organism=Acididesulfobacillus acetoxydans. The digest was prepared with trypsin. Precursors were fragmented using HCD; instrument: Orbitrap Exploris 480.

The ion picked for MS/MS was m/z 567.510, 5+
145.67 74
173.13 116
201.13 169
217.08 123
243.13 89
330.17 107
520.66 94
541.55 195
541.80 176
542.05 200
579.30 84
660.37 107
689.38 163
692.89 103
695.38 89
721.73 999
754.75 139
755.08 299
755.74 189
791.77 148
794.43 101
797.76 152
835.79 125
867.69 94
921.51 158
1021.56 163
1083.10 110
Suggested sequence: LSELEVPSHETVKNLENRVEELIR - fairly confident
Elemental formula: C122H205N35O42; Calculated mass: 2832.4981 Da; Cleavages seen: 9 of 23; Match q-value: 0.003; Measured neutral mass: 2832.514 Da
Assignments: [(692.89, "y11^2+"), (921.51, "y15^2+"), (660.37, "y16^3+ +H"), (689.38, "y17^3+ +S"), (721.73, "y18^3+ +P"), (754.75, "y19^3+ +V"), (797.76, "y20^3+ +E"), (201.13, "b2 +LS"), (330.17, "b3 +E"), (173.13, "a2"), (217.08, "internal SE"), (243.13, "internal EL"), (755.08, "y19^3+ isotope")]